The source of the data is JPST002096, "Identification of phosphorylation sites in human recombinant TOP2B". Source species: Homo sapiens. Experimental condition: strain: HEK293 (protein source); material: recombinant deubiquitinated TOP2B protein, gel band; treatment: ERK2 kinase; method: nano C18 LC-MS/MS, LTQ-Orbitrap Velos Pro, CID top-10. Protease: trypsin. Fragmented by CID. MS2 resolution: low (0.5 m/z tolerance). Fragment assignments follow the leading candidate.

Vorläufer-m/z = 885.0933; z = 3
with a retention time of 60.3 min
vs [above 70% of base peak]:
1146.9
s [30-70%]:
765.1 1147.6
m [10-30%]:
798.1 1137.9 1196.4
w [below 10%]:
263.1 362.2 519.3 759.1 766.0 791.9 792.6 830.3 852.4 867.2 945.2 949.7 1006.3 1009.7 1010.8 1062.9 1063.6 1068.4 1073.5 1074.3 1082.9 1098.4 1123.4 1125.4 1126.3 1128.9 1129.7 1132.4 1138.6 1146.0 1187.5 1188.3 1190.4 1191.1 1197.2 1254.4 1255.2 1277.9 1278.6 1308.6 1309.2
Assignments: {"b2": 263.1, "y20(3+)": 765.1, "y21(3+)": 798.1, "y16(2+)": 949.7, "y17(2+)": 1006.3, "y18(2+)": 1062.9, "b19(2+)": 1068.4, "y19(2+)": 1098.4, "b20(2+)": 1125.4, "y20-H2O(2+) or y20-NH3(2+)": 1137.9, "y20(2+)": 1146.9, "b21(2+)": 1190.4, "y21(2+)": 1196.4, "b22(2+)": 1254.4, "y22(2+)": 1277.9}
Peptide candidates:
* VYVPALIFGQLLTSSNYDDDEKK + a calcium ion in place of two protons (+37.947 Da) (site open) (prob. 0.40)
* something unlisted (prob. 0.60)
Measured neutral mass: 2652.258 Da